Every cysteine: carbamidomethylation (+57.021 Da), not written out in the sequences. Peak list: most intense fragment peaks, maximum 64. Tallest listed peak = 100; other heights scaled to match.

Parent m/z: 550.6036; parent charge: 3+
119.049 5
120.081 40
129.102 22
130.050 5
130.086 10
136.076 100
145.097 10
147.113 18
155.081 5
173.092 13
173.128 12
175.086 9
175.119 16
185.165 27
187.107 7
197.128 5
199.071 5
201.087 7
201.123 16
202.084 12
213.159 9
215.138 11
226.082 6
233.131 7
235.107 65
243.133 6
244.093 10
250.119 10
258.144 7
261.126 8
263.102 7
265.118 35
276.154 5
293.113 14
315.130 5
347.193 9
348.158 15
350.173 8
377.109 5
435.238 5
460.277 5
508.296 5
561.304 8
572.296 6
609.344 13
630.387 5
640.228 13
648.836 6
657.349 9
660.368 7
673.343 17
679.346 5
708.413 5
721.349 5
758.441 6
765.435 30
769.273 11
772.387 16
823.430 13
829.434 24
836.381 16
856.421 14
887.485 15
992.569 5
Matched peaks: 136.076: imm(Y); 265.118: a2; 765.435: y7-CH4SO; 829.434: y7; 673.343: y5; 175.119: y1; 293.113: b2; 609.344: y5-CH4SO; 258.144: internal-GVT; 572.296: y4; 508.296: y4-CH4SO; 992.569: y9-CH4SO; 435.238: y3; 679.346: y12^2; 708.413: y6-CH4SO; 315.130: internal-AEN
Sequence: YETAENLGVTHM(ox)LR (0.90)
PTMs: oxidation on M12
Calculated monoisotopic mass: 1648.7879 Da
Precursor mass error: +0.6 ppm
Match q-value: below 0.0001
Source protein: Ubiquinol-cytochrome c reductase core protein 2a (uqcrc2a, F1QJE0)
Taxon: Danio rerio
Precursor neutral mass: 1648.789 Da
Order taken from the database: Y1-E2, T3-L7, G8-V9, M12-L13

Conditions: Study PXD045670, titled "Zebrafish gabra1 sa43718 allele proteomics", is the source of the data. The sample material stems from Danio rerio. Recorded for this sample: material: whole brain homogenate. Proteins were subjected to digestion with trypsin. Instrument | Q Exactive.